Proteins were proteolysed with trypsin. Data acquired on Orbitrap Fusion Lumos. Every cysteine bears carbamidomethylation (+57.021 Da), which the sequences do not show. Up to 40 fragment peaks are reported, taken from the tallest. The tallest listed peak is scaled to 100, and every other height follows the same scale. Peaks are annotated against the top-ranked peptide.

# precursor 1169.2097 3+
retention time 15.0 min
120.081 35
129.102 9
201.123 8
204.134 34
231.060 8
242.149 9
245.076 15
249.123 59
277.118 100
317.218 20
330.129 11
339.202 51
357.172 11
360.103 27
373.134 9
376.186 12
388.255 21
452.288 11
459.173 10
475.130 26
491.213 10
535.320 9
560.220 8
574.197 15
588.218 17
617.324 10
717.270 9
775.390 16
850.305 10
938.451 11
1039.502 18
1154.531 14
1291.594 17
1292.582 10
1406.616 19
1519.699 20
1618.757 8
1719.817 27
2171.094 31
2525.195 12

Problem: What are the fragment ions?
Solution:
y2 204.134
y3 317.218
y4 388.255
y6 617.324
y8 775.390
y9 938.451
y10 1039.502
y11 1154.531
y12 1291.594
y13 1406.616
y14 1519.699
y15 1618.757
y16 1719.817
y20 2171.094
b2 277.118
b3 376.186
b4 491.213
b7 850.305
y1-H2O 129.102
y23-H2O 2525.195
b6-H2O 717.270
a2 249.123
int TV 201.123
int DD 231.060
int LQ 242.149
int DE 245.076
int VDD 330.129
int PLQ 339.202
int DDE 360.103
int QDE 373.134
int PLQI 452.288
int EVDD 459.173
int DDED 475.130
imm(F) 120.081

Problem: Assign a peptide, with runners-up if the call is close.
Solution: FEVDDEDLQDEPLQITVLDHDTYSANDAIGK, almost certain

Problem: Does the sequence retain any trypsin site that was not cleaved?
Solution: No missed cleavages.

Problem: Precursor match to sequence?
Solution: The calculated m/z is 1169.2092, so the error is +0.5 ppm.

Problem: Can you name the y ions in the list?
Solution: y2, y3, y4, y6, y8, y9, y10, y11, y12, y13, y14, y15, y16 and y20.

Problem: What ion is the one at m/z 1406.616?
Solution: m/z 1406.616 is y13: the last 13 residues (DHDTYSANDAIGK), charge 1+.